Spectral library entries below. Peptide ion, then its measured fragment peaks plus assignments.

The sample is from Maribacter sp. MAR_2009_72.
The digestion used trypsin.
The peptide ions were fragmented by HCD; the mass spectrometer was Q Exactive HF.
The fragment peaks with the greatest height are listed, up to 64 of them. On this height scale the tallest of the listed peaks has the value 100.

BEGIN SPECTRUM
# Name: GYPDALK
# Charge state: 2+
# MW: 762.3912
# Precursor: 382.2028
m/z,I [%],annotation
56.05,4,
60.04,4,
70.07,33,P immonium
72.08,39,
74.06,5,
84.04,9,
84.08,43,K-NH3 immonium
86.10,49,L/I immonium
86.21,2,
88.04,5,D immonium
91.05,2,
102.06,9,
104.05,5,
110.07,7,
119.05,6,
120.08,9,
129.10,65,y_1-H2O
130.09,11,y_1-NH3
136.08,80,Y immonium
147.04,3,
147.11,20,y_1
173.13,7,
185.17,3,
186.12,4,
193.10,100,a_2
212.10,2,
213.09,8,int(PD)
221.09,7,b_2
226.12,2,
239.15,3,
241.51,3,
252.16,7,
256.52,2,
259.74,2,
260.20,5,y_2
262.14,7,
272.16,26,y_5(2+)
284.12,32,int(PDA)
292.17,3,
304.08,3,
304.11,5,
331.23,11,y_3
351.20,3,
369.21,10,
390.23,5,
397.21,11,int(PDAL)
415.23,2,
440.21,4,
446.26,5,y_4
471.77,4,
479.25,2,
490.22,3,
543.31,31,y_5
END SPECTRUM
How sure: 0.98

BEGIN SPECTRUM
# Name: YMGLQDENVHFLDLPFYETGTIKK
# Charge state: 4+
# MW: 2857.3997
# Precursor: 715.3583
m/z,I [%],annotation
199.18,4,
201.12,12,
217.13,18,int(PF-CO)
219.11,100,
242.15,6,int(LQ)
244.09,5,int(QD)
245.13,13,int(PF)
267.12,74,a_2
275.21,9,y_2
293.11,5,int(YE)
295.11,17,b_2
302.15,4,int(MGL)
352.13,21,b_3
437.22,7,
470.27,6,y_8(2+)
513.24,7,int(HFLD)
540.74,4,
541.24,4,
546.36,12,y_5
592.32,29,y_10(2+)
606.29,5,
612.34,13,
626.32,5,
647.41,27,y_6
648.86,5,y_11(2+)
649.36,5,
726.36,5,
758.43,5,y_7-H2O
774.40,4,
776.45,22,y_7
781.85,7,b_13(2+)
782.35,9,b_13(2+) isotope
793.06,4,
824.40,4,
838.90,4,
855.40,7,
865.42,5,
891.42,4,
904.98,6,y_15(2+)
907.46,4,
921.49,5,
923.98,4,
939.52,35,y_8
956.43,5,
970.43,12,
973.50,4,
1081.46,9,
1083.51,8,
1084.50,4,
1086.58,19,y_9
1098.49,5,
1133.58,8,y_19(2+)
1153.57,4,
1183.64,42,y_10
1189.09,5,y_20-NH3(2+)
1194.54,8,
1198.11,6,
1211.57,9,
1268.59,18,
1296.70,6,
1381.68,15,
1411.74,6,y_12
1524.81,5,
1671.89,4,y_14
END SPECTRUM
How sure: 0.99

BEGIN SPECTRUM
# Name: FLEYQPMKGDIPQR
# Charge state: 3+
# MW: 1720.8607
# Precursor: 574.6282
m/z,I [%],annotation
120.08,100,F immonium
129.10,22,
130.09,5,
136.08,36,Y immonium
147.11,6,
169.13,5,
175.12,12,y_1
181.10,6,
185.09,4,
197.13,3,
200.14,6,
201.10,3,int(PM-CO)
204.13,3,
207.11,9,
215.14,4,int(LE-CO)
229.10,4,int(PM)
233.13,5,
233.16,63,a_2
243.13,7,int(LE)
247.11,7,
261.12,3,
261.16,16,b_2
265.12,8,
275.10,8,
292.13,10,int(YQ)
357.19,7,int(PMK)
383.20,3,y_3-NH3
390.20,4,b_3
400.23,16,y_3
401.23,3,
403.16,6,int(EYQ-H2O)
407.23,8,y_7(2+)
421.17,3,int(EYQ)
448.21,5,
493.76,24,
513.31,30,y_4
521.28,31,y_9(2+)
529.24,3,int(PMKGD)
576.31,11,y_10-H2O(2+)
576.80,15,y_10-NH3(2+)
627.22,3,
642.32,5,int(PMKGDI)
666.84,8,y_11(2+)
675.38,3,
684.24,8,
685.36,20,y_6
689.34,7,
713.84,3,
722.35,9,y_12-H2O(2+)
731.36,25,y_12(2+)
747.38,3,
779.41,3,
787.90,11,y_13(2+)
802.42,5,
812.30,4,
813.45,13,y_7
887.46,4,
889.46,19,
896.45,3,
923.45,3,
944.49,6,y_8
949.42,4,
986.51,5,
1041.55,57,y_9
END SPECTRUM
How sure: 0.99

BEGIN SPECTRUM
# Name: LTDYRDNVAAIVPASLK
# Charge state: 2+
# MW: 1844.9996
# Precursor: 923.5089
m/z,I [%],annotation
129.10,9,y_1-H2O
130.09,7,y_1-NH3
136.08,3,Y immonium
141.10,2,int(PA-CO)
147.11,14,y_1
147.96,3,
169.10,6,int(PA)
171.11,2,int(VA)
175.12,3,
219.15,11,
235.12,3,
238.12,10,int(PAS-H2O)
247.14,12,
256.13,14,int(PAS)
260.20,10,y_2
323.21,3,
329.22,2,y_3-H2O
341.22,7,
347.23,17,y_3
351.20,10,
369.21,8,int(PASL)
387.22,3,
418.27,3,y_4
497.31,8,y_5-H2O
503.73,3,
515.32,100,y_5
522.26,4,
524.76,3,b_9(2+)
560.27,12,b_10(2+)
602.82,3,
614.39,17,y_6
615.32,4,
616.82,7,b_11(2+)
727.47,4,y_7
758.93,39,y_14(2+)
764.36,3,b_6
798.51,4,y_8
869.55,5,y_9
903.47,4,
914.51,7,parent-H2O(2+)
915.00,10,parent-NH3(2+)
946.47,2,
947.47,2,
949.47,2,a_8
974.54,4,
977.47,4,b_8
1002.54,11,
1043.52,10,
1044.52,11,
1048.51,6,b_9
1082.66,3,y_11
1091.56,2,
1119.54,28,b_10
1204.63,8,a_11
1232.63,37,b_11
1303.70,27,a_12
1331.70,88,b_12
1470.82,3,
1471.77,5,
1499.79,7,b_14
1568.81,3,b_15-H2O
1586.83,6,b_15
1671.92,3,a_16
1699.91,4,b_16
END SPECTRUM
How sure: 0.99

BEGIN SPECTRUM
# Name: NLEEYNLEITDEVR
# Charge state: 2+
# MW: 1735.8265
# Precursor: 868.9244
m/z,I [%],annotation
120.08,4,
129.10,7,
135.95,4,
136.08,14,Y immonium
138.07,6,
154.06,5,
175.12,23,y_1
183.11,5,
185.13,5,
185.16,10,
200.14,23,a_2
213.16,7,
228.13,15,b_2
251.15,10,
259.09,4,
273.13,19,
279.14,4,
301.13,29,
332.21,11,
340.15,4,b_3-NH3
350.22,89,
357.18,9,b_3
414.21,4,
473.18,7,
485.28,7,
486.22,4,b_4
513.28,10,
518.25,5,y_4
619.31,10,y_5
685.33,5,
703.41,23,
732.39,10,y_6
753.34,11,
761.85,15,
762.35,90,
800.46,8,
818.43,7,
818.89,9,
819.43,8,
851.41,7,
859.42,7,
861.43,15,y_7
919.48,9,
920.49,13,
974.51,13,y_8
1050.52,16,
1051.53,22,
1074.52,7,
1075.53,10,
1088.55,17,y_9
1165.54,6,
1166.55,12,
1177.49,4,
1222.57,42,
1223.58,84,
1251.62,17,y_10
1252.61,6,
1368.63,5,
1380.67,12,y_11
1385.64,28,
1386.25,4,
1386.64,100,
1509.71,12,y_12
1523.69,7,
END SPECTRUM
How sure: 0.99